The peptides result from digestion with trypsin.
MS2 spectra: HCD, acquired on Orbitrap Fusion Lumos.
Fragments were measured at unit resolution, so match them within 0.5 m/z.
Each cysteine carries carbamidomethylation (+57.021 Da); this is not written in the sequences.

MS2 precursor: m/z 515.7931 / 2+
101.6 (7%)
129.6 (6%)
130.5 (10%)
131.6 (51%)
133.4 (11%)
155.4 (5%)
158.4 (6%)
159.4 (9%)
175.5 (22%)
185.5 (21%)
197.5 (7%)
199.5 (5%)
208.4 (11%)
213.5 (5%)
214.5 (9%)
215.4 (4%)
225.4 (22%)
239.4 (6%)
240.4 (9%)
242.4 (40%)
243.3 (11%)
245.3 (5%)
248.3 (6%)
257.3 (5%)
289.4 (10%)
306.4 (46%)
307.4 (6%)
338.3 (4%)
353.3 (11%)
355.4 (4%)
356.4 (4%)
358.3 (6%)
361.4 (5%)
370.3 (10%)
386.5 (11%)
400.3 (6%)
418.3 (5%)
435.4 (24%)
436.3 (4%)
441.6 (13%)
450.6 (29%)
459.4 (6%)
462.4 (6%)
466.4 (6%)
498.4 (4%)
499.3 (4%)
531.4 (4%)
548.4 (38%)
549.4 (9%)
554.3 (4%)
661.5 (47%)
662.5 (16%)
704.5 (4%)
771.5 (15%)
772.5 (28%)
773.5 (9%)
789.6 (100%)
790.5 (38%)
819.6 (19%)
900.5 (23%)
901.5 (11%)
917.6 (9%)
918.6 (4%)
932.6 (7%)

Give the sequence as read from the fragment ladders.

Precursor m/z 515.7931 at 2+ works out to 1029.572 Da neutral mass.

Reading the y ions from the C-terminus, with water plus a proton (19.018) as the start:
y2 306.4: +287.4 = a gap that may be M + R, or T + W (this step gives no order)
y3 435.4: +129.0 = E
y4 548.4: +113.0 = L/I
y5 661.5: +113.1 = L/I
y6 789.6: +128.1 = K/Q
y7 917.6: +128.0 = K/Q
What is left from the last y ion to MH+: 113.0 = L/I

For the b series, read from the N-terminus and start from a proton (1.007):
b2 242.4: +241.4 = a gap that may be K/Q + L/I (this step gives no order)
b3 370.3: +127.9 = K/Q

From these steps alone: L(K/Q)(K/Q)LLE[gap 287.4]. Mass does not tell L from I, so L stands for either.

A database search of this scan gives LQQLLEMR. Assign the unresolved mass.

Gap 287.4 -> MR (287.142)
Calculated mass 1029.564 Da; observed 1029.572 Da.

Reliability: 99%
What each peak is: b2-NH3 225.4, b2 242.4, y2-NH3 289.4, y2 306.4, b3-NH3 353.3, b3 370.3, y6-H2O^2 386.5, y3-NH3 418.3, y3 435.4, y3+i 436.3, y7-H2O^2 450.6, y7^2 459.4, b4-NH3 466.4, y4-NH3 531.4, y4 548.4, y4+i 549.4, y5 661.5, y5+i 662.5, y6-H2O 771.5, y6-NH3 772.5, y6-NH3+i 773.5, y6 789.6, y6+i 790.5, y7-NH3 900.5, y7-NH3+i 901.5, y7 917.6, y7+i 918.6